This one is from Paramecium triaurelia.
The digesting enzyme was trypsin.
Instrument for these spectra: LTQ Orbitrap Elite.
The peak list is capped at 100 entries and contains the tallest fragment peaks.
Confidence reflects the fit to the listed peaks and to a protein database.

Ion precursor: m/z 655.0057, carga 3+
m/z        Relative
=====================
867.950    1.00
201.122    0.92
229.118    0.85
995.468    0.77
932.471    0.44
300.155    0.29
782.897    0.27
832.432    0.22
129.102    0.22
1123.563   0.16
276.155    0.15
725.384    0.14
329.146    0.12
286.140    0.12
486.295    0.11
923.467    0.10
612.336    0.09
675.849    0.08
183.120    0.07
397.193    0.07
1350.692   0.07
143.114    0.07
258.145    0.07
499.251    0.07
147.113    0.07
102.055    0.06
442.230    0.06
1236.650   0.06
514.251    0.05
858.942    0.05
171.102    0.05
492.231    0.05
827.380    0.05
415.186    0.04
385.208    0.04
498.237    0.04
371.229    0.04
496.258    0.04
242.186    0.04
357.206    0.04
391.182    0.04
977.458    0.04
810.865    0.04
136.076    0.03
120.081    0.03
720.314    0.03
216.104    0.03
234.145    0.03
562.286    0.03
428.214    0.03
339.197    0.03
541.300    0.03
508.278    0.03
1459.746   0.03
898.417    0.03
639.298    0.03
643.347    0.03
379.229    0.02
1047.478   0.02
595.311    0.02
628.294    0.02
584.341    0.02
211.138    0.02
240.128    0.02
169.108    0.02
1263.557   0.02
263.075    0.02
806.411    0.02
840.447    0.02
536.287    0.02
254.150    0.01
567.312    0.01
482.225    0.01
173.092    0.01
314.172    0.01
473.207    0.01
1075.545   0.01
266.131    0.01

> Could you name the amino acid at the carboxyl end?
K (lysine).

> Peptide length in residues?
18 residues.

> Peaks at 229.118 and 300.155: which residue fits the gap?
The peaks are 71.037 apart, matching alanine (A) with residue mass 71.037.

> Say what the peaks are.
* 147.113 = y1
* 276.155 = y2
* 391.182 = y3
* 492.231 = y4
* 639.298 = y5
* 827.380 = y7
* 898.417 = y8
* 995.468 = y9
* 498.237 = y9++
* 1123.563 = y10
* 562.286 = y10++
* 1236.650 = y11
* 1350.692 = y12
* 675.849 = y12++
* 725.384 = y13++
* 782.897 = y14++
* 832.432 = y15++
* 867.950 = y16++
* 932.471 = y17++
* 229.118 = b2
* 300.155 = b3
* 514.251 = b5
* 840.447 = b8
* 612.336 = b12++
* 129.102 = y1-H2O
* 258.145 = y2-H2O
* 977.458 = y9-H2O
* 858.942 = y16-H2O++
* 923.467 = y17-H2O++
* 595.311 = b6-H2O
* 201.122 = a2
* 242.186 = LK internal
* 286.140 = AVD internal
* 314.172 = VDV internal
* 329.146 = DVN internal
* 385.208 = AVDV internal
* 428.214 = VDVN internal
* 442.230 = DVNL internal
* 102.055 = Imm-E
* 120.081 = Imm-F

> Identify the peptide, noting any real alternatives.
VEAVDVNLKPASTFTN(deam)EK (0.99)

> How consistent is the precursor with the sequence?
Calculated m/z 655.0055 implies an error of +0.3 ppm.

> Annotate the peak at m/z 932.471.
It is y17++ at m/z 932.471: the last 17 residues (EAVDVNLKPASTFTNEK), charge 2+.

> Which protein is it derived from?
Uncharacterized protein (POCTA_138.1.T0710179, A0A8S1VPL6, Paramecium octaurelia), residues 211 to 228; number of other genes with the same peptide: 1.